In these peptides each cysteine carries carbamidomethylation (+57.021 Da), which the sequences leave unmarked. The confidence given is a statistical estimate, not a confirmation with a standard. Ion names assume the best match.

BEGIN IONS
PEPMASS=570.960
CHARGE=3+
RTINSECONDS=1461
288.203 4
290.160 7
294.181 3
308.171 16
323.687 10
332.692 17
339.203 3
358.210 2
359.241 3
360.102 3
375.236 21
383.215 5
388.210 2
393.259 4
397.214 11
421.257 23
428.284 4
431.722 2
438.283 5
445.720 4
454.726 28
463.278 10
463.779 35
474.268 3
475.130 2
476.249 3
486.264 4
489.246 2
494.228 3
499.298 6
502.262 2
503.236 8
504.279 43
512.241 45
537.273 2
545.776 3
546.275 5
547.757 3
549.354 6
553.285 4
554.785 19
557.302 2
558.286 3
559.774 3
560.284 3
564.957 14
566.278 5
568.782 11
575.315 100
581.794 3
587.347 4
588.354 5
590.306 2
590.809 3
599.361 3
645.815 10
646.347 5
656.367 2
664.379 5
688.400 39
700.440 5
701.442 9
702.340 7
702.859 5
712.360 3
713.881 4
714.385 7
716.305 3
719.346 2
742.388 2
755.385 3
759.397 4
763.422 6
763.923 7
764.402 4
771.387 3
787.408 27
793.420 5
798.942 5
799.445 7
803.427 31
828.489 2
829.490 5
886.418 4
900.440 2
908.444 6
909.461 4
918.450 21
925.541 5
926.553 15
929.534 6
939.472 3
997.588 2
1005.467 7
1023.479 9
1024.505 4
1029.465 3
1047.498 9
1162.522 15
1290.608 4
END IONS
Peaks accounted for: 288.203 [y2], 290.160 [b3-H2O], 308.171 [b3], 323.687 [b6-H2O++], 332.692 [b6++], 358.210 [y3-NH3], 360.102 [int(DED)], 375.236 [y3], 388.210 [b7-H2O++], 393.259 [a4], 397.214 [b7++], 421.257 [b4], 445.720 [b8-H2O++], 454.726 [b8++], 475.130 [int(DEDD)], 486.264 [y4-H2O], 503.236 [b9-H2O++], 504.279 [y4], 512.241 [b9++], 549.354 [b5], 557.302 [y5-H2O], 558.286 [y5-NH3], 559.774 [b10-H2O++], 564.957 [precursor-H2O+++], 568.782 [b10++], 575.315 [y5], 645.815 [y11++], 664.379 [b6], 688.400 [y6], 787.408 [y14++], 793.420 [b7], 803.427 [y7], 900.440 [y8-H2O], 908.444 [b8], 918.450 [y8], 1005.467 [b9-H2O], 1023.479 [b9], 1047.498 [y9], 1162.522 [y10], 1290.608 [y11]
Shortlist:
#1 HGLLKDEDDLAESLR: almost certain, 99%
PTMs: none; Theoretical neutral mass: 1709.8584 Da; Backbone bonds with an ion: 12 of 14; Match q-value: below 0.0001; Protein: Uncharacterized protein (MXAN_2098, Q1DAJ7)

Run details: Material from Myxococcus xanthus was analysed. Cells with biotin 100 µM and cephalexin 35 µg/ml for 4 h; RIPA lysis, streptavidin bead enrichment, on-bead trypsin digest, C18 desalting; nanoLC C18 40 min gradient, Orbitrap Exploris 480, data-dependent acquisition. The sample: material: cells; treatment: biotin 100 µM and cephalexin 35 µg/ml; time: 4 h; medium: 1% CTT liquid medium; extract: streptavidin enrichment of biotinylated proteins, on-bead tryptic digest. Proteolysis was carried out with trypsin. Instrument: Orbitrap Exploris 480, HCD.